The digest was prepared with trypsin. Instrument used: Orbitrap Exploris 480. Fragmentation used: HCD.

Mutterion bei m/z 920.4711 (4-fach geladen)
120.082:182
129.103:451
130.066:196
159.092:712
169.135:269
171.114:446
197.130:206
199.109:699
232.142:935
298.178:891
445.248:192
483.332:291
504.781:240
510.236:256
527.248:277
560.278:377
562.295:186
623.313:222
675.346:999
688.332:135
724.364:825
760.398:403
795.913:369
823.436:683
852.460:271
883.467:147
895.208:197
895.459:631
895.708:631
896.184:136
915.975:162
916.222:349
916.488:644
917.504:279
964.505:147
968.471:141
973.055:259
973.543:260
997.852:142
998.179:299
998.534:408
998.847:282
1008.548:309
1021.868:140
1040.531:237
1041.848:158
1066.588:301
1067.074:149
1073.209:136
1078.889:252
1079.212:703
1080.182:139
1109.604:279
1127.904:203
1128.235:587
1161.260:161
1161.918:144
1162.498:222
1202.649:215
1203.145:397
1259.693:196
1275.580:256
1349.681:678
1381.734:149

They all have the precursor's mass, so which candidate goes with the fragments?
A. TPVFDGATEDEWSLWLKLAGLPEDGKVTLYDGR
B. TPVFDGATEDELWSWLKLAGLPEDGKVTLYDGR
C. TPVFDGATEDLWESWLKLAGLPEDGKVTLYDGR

B, i.e. TPVFDGATEDELWSWLKLAGLPEDGKVTLYDGR. Tally of matched b and y ions: 25 for A, 27 for B and 25 for C.

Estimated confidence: 0.99
Interpreted peaks: 120.082 = imm F; 159.092 = imm W; 169.135 = int PV-CO; 171.114 = a2; 197.130 = int PV; 199.109 = b2; 232.142 = y2; 298.178 = b3; 445.248 = b4; 504.781 = y9++; 510.236 = y4; 527.248 = int PEDGK; 560.278 = b5; 562.295 = y10++; 623.313 = y5; 675.346 = y12++; 688.332 = b7; 724.364 = y6; 760.398 = y14++; 795.913 = y15++; 823.436 = y7; 852.460 = y16++; 895.208 = y32++++; 895.459 = y32++++ isotope; 895.708 = y32++++ 2nd isotope; 915.975 = parent-H2O++++; 916.222 = parent-NH3++++; 973.055 = y18++; 997.852 = y26+++; 998.179 = y26+++ isotope; 1008.548 = y9; 1040.531 = y28+++; 1078.889 = y29+++; 1109.604 = y20++; 1127.904 = y30+++; 1128.235 = y30+++ isotope; 1162.498 = b11; 1202.649 = y21++; 1203.145 = y21++ isotope; 1275.580 = b12; 1349.681 = y12